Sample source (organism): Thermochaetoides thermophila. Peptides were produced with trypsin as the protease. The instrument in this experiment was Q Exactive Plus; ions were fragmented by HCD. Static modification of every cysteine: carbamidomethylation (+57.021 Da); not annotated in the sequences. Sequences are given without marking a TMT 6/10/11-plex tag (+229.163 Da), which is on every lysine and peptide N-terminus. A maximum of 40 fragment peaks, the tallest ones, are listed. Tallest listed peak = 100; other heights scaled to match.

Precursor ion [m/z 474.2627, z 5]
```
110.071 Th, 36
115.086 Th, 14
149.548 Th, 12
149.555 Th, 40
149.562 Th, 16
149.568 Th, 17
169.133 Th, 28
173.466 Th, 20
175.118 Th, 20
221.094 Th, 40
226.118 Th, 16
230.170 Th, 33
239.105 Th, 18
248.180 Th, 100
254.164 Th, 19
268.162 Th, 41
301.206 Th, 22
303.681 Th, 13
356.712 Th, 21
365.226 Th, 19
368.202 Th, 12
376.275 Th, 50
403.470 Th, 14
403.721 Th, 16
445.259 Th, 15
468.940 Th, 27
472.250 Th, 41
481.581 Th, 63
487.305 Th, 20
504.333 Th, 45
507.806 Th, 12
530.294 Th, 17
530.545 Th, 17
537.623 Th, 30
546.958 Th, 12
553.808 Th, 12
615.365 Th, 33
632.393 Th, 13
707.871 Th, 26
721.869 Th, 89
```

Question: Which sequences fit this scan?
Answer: APHAEESTRPHPVPQQK [0.99]

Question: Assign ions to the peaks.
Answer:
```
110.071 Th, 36 [imm. H]
115.086 Th, 14 [unassigned]
149.548 Th, 12 [unassigned]
149.555 Th, 40 [unassigned]
149.562 Th, 16 [unassigned]
149.568 Th, 17 [unassigned]
169.133 Th, 28 [unassigned]
173.466 Th, 20 [unassigned]
175.118 Th, 20 [unassigned]
221.094 Th, 40 [unassigned]
226.118 Th, 16 [internal PQ]
230.170 Th, 33 [intact tag]
239.105 Th, 18 [unassigned]
248.180 Th, 100 [unassigned]
254.164 Th, 19 [unassigned]
268.162 Th, 41 [b_3++]
301.206 Th, 22 [b_1]
303.681 Th, 13 [b_4++]
356.712 Th, 21 [y_4-NH3++]
365.226 Th, 19 [y_4++]
368.202 Th, 12 [b_5++]
376.275 Th, 50 [y_1]
403.470 Th, 14 [unassigned]
403.721 Th, 16 [unassigned]
445.259 Th, 15 [unassigned]
468.940 Th, 27 [unassigned]
472.250 Th, 41 [unassigned]
481.581 Th, 63 [b_11+++]
487.305 Th, 20 [y_2-NH3]
504.333 Th, 45 [y_2]
507.806 Th, 12 [unassigned]
530.294 Th, 17 [unassigned]
530.545 Th, 17 [unassigned]
537.623 Th, 30 [unassigned]
546.958 Th, 12 [b_13+++]
553.808 Th, 12 [unassigned]
615.365 Th, 33 [y_3-NH3]
632.393 Th, 13 [y_3]
707.871 Th, 26 [unassigned]
721.869 Th, 89 [b_11++]
```